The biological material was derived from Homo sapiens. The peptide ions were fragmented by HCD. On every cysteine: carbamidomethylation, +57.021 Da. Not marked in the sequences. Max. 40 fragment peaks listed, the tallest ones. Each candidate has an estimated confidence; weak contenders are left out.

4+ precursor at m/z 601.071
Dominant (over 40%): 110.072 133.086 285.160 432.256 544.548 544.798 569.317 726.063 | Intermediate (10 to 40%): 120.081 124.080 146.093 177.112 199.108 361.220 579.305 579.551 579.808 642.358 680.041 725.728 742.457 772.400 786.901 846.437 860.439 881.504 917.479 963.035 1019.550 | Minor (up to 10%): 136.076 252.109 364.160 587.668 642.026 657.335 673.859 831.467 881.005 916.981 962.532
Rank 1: PEHNYVVLRYLMGFLHAVSR
Probability correct: 99%
Mods: none; Molecular formula: C111H169N31O27S; Calculated monoisotopic mass: 2400.2525 Da; Share of listed intensity explained: 72%; Neutral mass: 2400.255 Da; Stretches of unproven order: P1-E2, V7-G13, V18-R20
Peak annotations: 110.072: immonium H; 120.081: immonium F; 136.076: immonium Y; 199.108: a2; 252.109: HN internal; 285.160: y5(2+); 361.220: y3; 364.160: b3; 432.256: y4; 544.548: y18(4+); 544.798: y18(4+)+i; 569.317: y5; 587.668: y15(3+); 642.026: y16(3+); 642.358: y16(3+)+i; 657.335: b16(3+); 680.041: y17(3+); 725.728: y18(3+); 726.063: y18(3+)+i; 786.901: b13(2+); 831.467: y14(2+); 860.439: b14(2+); 881.005: y15(2+); 916.981: b15(2+); 917.479: b15(2+)+i; 962.532: y16(2+); 963.035: y16(2+)+i; 1019.550: y17(2+)